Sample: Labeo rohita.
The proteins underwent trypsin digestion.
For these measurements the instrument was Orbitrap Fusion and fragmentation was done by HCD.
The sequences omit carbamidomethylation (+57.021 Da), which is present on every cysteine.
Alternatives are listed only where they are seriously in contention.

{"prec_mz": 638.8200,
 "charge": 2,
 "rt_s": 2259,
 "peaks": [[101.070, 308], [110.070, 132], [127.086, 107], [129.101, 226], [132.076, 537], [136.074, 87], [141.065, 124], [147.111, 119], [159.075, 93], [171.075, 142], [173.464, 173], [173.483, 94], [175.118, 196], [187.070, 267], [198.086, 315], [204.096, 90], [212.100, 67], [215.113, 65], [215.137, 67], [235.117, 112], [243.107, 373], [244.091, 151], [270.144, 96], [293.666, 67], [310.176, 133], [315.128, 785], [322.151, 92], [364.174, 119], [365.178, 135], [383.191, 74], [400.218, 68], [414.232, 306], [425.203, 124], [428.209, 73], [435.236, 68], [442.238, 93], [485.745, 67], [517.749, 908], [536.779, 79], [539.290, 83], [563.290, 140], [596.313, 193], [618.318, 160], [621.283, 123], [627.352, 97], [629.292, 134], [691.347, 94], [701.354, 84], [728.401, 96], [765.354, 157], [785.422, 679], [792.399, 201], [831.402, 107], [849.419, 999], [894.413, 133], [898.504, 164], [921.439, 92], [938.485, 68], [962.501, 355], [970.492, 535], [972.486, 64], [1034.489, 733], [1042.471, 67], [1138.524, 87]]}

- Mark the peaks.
  175.118: y1 +R
322.151: y2 +M[+15.9949]
435.236: y3 +L
563.290: y4 +Q
691.347: y5 +Q
792.399: y6 +T
849.419: y7 +G
962.501: y8 +I
187.070: b2 +AD
315.128: b3 +Q
428.209: b4 +I
627.352: y5-CH4SO
728.401: y6-CH4SO
785.422: y7-CH4SO
831.402: y7-H2O
898.504: y8-CH4SO
536.779: y9-H2O++
159.075: a2
400.218: a4
101.070: immonium Q

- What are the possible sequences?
  ADQIGTQQLM[+15.9949]R
Certainty: confident, 99%
Also possible: none

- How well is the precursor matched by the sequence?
  Error +1.0 ppm vs. calculated m/z 638.8193.

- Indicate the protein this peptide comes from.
  EH domain-containing protein 1 (ROHU_012167, A0A498LIP3), residues 220 to 230 (shared; other genes: 1).

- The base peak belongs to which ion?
  The ion observed at m/z 849.419 is y7. It represents the last 7 residues (GTQQLMR), charge 1+.

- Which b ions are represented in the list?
  b2, b3 and b4.